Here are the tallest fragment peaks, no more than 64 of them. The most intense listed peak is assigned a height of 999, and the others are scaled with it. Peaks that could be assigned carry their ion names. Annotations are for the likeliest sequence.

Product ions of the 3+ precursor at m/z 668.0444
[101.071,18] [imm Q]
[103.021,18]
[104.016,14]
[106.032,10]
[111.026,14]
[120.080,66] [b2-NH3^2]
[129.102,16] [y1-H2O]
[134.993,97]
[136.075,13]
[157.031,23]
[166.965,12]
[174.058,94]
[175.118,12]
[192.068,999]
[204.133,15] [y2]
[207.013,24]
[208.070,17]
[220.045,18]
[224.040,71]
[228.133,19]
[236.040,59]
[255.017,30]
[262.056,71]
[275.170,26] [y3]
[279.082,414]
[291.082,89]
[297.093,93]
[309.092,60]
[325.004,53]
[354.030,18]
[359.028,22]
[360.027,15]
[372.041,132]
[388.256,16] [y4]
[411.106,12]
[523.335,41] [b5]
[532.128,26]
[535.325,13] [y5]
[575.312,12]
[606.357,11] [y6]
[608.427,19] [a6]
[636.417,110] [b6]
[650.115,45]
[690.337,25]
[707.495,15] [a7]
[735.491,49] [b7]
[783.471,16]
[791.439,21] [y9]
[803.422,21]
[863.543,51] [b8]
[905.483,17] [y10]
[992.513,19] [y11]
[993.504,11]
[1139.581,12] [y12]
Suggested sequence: VRAPVIVQFSNGGAAFIAGK
Estimated probability: 0.90
Mods: none | Molecular formula: C92H148N26O24 | Calculated monoisotopic mass: 2001.1160 Da | Precursor mass error: -2.3 ppm | Share of listed intensity explained: 17% | Bonds covered: 12 of 19 | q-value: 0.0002

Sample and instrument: Proteins were cut into peptides with trypsin. Instrument | Q Exactive HF.